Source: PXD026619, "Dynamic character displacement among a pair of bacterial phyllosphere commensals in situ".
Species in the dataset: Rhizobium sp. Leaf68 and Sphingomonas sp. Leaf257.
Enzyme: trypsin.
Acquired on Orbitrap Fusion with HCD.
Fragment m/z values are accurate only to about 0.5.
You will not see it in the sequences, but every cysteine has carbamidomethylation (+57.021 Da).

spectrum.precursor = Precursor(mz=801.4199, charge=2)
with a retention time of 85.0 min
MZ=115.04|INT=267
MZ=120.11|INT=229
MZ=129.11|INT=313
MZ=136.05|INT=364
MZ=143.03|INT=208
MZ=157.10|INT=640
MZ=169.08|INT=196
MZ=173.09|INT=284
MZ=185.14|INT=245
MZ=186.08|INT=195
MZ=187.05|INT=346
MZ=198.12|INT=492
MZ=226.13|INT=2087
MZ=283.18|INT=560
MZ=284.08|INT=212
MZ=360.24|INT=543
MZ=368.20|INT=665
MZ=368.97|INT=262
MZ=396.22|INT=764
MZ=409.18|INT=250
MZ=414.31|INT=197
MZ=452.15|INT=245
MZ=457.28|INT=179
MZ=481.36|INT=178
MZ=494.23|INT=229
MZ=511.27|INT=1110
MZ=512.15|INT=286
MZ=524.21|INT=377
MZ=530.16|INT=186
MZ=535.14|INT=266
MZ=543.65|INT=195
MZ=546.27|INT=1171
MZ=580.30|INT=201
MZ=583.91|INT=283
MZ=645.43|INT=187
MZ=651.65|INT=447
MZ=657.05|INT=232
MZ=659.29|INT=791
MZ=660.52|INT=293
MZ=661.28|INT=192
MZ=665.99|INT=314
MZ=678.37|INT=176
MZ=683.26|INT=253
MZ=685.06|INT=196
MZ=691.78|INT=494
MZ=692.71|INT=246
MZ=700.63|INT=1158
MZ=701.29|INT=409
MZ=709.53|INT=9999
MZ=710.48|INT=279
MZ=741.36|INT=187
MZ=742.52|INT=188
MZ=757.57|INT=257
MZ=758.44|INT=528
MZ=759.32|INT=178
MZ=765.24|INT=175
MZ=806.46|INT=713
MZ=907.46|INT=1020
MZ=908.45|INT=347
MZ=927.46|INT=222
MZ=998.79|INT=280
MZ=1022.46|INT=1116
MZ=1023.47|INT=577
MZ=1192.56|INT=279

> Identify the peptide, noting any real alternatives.
1. ALPQGLDTFLGEGGAR (0.99)

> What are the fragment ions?
360.24 y4, 546.27 y6 +GE, 659.29 y7 +L, 806.46 y8 +F, 907.46 y9 +T, 1022.46 y10 +D, 1192.56 y12 +GL, 709.53 y14^2 +PQ, 185.14 b2 +AL, 580.30 b6, 700.63 y14-H2O^2, 678.37 b7-NH3, 120.11 F immonium, 908.45 y9 isotope, 1023.47 y10 isotope

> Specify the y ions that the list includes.
y4, y6, y7, y8, y9, y10, y12 and y14.

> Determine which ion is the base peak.
The peak at m/z 709.53 belongs to y14^2, i.e. the last 14 residues (PQGLDTFLGEGGAR), charge 2+.

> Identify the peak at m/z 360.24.
m/z 360.24 is labelled y4, which refers to the last 4 residues (GGAR), charge 1+.

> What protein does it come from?
ABC transporter transmembrane domain-containing protein (N4G62_15170, A0ABU5LTU9, Sphingomonas sanguinis), residues 480 to 495 (shared; other genes: 4).